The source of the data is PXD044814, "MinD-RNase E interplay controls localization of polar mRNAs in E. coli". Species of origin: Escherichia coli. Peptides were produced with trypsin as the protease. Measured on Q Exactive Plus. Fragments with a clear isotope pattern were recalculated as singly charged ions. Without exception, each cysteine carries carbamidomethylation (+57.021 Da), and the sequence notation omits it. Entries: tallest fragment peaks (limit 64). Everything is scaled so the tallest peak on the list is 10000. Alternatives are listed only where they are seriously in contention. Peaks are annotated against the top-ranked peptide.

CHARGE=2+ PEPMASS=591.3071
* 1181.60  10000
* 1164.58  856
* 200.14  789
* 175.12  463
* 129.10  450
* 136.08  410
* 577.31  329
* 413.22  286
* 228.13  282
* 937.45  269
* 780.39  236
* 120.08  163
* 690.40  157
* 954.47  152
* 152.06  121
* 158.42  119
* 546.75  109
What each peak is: 175.12 y1, 413.22 y6++, 954.47 y7, 228.13 b2, 937.45 y7-NH3, 200.14 a2, 1181.60 precursor, 120.08 imm(F)
ID: NIEFFEARR
Confidence: good
Monoisotopic mass: 1180.5989 Da
Bond coverage: 3 of 8
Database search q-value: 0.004
From protein: Large ribosomal subunit protein bL9 (rplI, P0A7R3)
Protein positions: 43-51
Species: Escherichia coli
Order taken from the database: N1-I2, F4-R8